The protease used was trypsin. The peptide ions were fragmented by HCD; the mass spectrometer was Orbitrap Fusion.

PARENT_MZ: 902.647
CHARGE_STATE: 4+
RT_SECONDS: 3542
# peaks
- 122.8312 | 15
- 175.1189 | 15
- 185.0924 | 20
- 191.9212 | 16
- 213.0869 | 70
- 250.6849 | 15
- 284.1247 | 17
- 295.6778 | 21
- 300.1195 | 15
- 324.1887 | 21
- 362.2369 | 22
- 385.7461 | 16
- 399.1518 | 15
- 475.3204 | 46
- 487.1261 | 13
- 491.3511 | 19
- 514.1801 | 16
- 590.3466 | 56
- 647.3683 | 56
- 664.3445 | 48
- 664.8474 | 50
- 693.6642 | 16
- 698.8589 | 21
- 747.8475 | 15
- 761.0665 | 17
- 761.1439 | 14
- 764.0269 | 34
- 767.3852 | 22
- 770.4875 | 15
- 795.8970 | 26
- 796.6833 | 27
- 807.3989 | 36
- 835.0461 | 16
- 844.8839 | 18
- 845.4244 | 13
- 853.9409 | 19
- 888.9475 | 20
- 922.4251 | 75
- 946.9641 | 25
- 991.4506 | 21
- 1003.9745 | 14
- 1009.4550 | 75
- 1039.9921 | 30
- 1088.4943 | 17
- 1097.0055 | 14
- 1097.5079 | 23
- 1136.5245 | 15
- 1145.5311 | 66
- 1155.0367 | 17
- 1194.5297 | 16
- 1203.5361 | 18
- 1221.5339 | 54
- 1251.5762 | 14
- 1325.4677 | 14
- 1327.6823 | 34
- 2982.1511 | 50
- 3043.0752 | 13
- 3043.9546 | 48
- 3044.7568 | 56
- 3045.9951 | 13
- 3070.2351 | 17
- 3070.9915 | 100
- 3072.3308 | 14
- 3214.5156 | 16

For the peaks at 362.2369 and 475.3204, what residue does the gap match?
The gap comes to 113.0835. The residue that fits is leucine or isoleucine (L/I), residue mass 113.0841.

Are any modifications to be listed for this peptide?
Yes, as follows: a TMTpro tag on the N-terminus, carbamidomethylation on C5, phosphorylation on S19 and a TMTpro tag on K25.

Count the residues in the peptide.
Length: 27 residues.

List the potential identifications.
[+304.2071]-GLNGC[+57.0215]DSPDPDADDSVGHS[+79.9663]PESEDK[+304.2071]YR [very high, 99%]

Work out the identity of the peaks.
y1 175.1189 | int PDA 284.1247 | int DSP 300.1195 | b1 362.2369 | y3^2 385.7461 | int DPDA 399.1518 | b2 475.3204 | int PDADD 514.1801 | y8^2 664.3445 | y8^2 M+1 664.8474 | y9-H3PO4^2 698.8589 | y9^2 747.8475 | y10-H3PO4^2 767.3852 | y3 770.4875 | y11-H3PO4^2 795.8970 | y18^3 796.6833 | y11^2 844.8839 | y12-H3PO4^2 845.4244 | y13-H3PO4^2 888.9475 | b7-NH3 991.4506 | y15-H3PO4^2 1003.9745 | y17-H3PO4^2 1097.0055 | y17-H3PO4^2 M+1 1097.5079 | y18-H3PO4^2 1145.5311 | y18^2 1194.5297 | b9-NH3 1203.5361 | y20-H3PO4^2 1251.5762 | y8 1327.6823